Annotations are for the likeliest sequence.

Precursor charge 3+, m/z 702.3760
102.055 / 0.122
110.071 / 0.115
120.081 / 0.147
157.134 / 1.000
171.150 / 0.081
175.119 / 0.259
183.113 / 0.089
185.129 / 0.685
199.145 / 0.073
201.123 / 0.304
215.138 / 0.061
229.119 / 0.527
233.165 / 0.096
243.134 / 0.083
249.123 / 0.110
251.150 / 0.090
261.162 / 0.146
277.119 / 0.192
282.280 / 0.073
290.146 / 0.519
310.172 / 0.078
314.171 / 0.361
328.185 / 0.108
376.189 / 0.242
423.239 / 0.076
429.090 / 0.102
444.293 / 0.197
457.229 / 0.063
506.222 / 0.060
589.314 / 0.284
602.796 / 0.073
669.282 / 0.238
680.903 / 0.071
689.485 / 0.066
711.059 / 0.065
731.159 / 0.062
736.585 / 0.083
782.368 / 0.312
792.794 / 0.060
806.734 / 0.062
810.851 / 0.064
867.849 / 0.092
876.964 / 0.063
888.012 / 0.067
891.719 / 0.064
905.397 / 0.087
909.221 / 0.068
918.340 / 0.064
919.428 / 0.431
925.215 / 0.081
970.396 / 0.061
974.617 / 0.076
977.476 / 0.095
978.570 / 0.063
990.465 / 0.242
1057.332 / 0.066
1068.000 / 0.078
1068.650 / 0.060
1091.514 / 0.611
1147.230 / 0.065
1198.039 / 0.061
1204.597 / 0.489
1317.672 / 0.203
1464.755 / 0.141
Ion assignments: 175.119 [y1], 290.146 [y2], 506.222 [y4], 669.282 [y5], 782.368 [y6], 919.428 [y7], 990.465 [y8], 1091.514 [y9], 1204.597 [y10], 602.796 [y10^2], 1317.672 [y11], 1464.755 [y12], 185.129 [b2], 314.171 [b3], 157.134 [a2], 171.150 [internal VV-28], 199.145 [internal VV], 201.123 [internal EV-28], 215.138 [internal LT], 229.119 [internal EV], 233.165 [internal FL-28], 243.134 [internal LE], 249.123 [internal EF-28], 251.150 [internal HL], 261.162 [internal FL], 277.119 [internal EF], 328.185 [internal EVV], 376.189 [internal VEF], 457.229 [internal EVVE], 102.055 [immonium E], 110.071 [immonium H], 120.081 [immonium F]
Best match: ALEVVEFLLTAHLYTDDR
ID confidence: probable, 90%
Molecular formula: C96H149N23O30
Monoisotopic mass: 2104.0841 Da
Mass error: +10.5 ppm
Cleavages seen: 13 of 17
Neutral mass: 2104.106 Da

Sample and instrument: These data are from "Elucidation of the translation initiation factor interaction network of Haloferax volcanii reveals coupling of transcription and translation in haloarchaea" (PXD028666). The sample was taken from Haloferax volcanii. The sample: material: cytoplasmic extract, nickel affinity eluate; extract: His6-tag co-affinity isolation, tryptic digest. Proteolysis: trypsin. Measured on LTQ Orbitrap Velos (HCD).